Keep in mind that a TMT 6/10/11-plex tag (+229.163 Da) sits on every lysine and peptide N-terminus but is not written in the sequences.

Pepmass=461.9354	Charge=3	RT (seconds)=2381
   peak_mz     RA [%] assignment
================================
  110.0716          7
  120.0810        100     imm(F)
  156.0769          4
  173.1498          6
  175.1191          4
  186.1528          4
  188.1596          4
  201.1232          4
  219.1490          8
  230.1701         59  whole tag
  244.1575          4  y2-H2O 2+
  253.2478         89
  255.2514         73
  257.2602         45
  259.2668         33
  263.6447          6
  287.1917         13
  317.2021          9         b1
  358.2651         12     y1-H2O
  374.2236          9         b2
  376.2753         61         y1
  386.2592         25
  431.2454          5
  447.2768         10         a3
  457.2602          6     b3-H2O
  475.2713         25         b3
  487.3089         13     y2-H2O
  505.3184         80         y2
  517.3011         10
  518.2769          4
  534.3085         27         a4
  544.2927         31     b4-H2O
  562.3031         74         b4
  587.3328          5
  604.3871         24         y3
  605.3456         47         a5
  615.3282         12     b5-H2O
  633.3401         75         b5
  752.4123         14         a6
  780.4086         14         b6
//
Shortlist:
1. SGTSAFVEK 99%
Molecular formula: C56[13C]8H104N12[15N]2O19; Monoisotopic mass: 1382.7811 Da; Precursor mass error: +2.3 ppm; Intensity explained: 67%; Bond coverage: 8 of 8; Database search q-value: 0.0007; Protein: Endoplasmin homolog (KIW84_060072, A0A9D4VYL1); Position in protein: 176-184

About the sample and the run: Taxonomy: Lathyrus oleraceus subsp. oleraceus. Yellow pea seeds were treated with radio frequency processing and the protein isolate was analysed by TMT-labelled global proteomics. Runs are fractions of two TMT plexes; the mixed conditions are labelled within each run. Recorded for this sample: material: seed protein isolate. Proteins were digested with trypsin. Acquisition was done on Q Exactive.